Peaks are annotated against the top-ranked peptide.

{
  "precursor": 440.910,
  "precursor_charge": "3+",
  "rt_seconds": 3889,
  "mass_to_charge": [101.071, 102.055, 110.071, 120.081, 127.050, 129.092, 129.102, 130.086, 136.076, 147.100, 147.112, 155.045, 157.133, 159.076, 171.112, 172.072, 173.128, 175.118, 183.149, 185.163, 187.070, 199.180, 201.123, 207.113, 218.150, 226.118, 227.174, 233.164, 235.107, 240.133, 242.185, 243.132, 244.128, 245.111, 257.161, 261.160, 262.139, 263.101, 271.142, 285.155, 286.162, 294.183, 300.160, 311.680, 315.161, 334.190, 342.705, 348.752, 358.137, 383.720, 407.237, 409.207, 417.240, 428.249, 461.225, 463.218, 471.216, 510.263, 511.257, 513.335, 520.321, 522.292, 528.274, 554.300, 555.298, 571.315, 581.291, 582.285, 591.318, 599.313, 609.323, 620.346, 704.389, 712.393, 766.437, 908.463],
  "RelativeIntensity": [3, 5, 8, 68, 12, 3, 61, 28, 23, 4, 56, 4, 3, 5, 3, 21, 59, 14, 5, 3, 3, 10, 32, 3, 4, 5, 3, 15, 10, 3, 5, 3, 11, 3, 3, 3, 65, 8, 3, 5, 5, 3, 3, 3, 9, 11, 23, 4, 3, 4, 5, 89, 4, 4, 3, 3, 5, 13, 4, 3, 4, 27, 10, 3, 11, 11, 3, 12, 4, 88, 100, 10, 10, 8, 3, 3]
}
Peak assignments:
mz,ion
120.08,Imm-F
129.10,y1-H2O
130.09,y1-NH3
147.11,y1
155.05,b2-NH3
159.08,DA-CO internal
172.07,b2
173.13,IS-CO internal
187.07,DA internal
201.12,IS internal
233.16,LF-CO internal
235.11,FD-CO internal
242.19,LK internal
244.13,y2-H2O
245.11,y2-NH3
257.16,a3
261.16,LF internal
262.14,y2
263.10,FD internal
285.16,b3
300.16,b6²⁺
409.21,y3
428.25,LKDA internal
463.22,SLFD internal
510.26,b5-H2O
522.29,y4
528.27,b5
571.32,a6
582.29,b6-NH3
599.31,b6
609.32,y5
704.39,y6-H2O
712.39,b7
908.46,y8
Sequence: GNLKDAISLFDK (very high)
Theoretical neutral mass: 1319.7085 Da; Explained intensity: 78%; Source protein: Mitochondrial import receptor subunit TOM70 (100121167, A0A7M7G5D9); Residues: 521-532; Organism: Nasonia vitripennis; Observed mass: 1319.708 Da; Residues whose order the peaks leave open: G1-N2

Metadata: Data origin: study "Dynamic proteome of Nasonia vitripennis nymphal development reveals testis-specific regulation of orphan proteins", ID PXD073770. The sample was taken from Nasonia vitripennis. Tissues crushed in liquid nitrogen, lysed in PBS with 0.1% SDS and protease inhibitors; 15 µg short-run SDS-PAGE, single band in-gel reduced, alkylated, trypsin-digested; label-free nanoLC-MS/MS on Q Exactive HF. Protease used: trypsin. Which instrument? Q Exactive HF.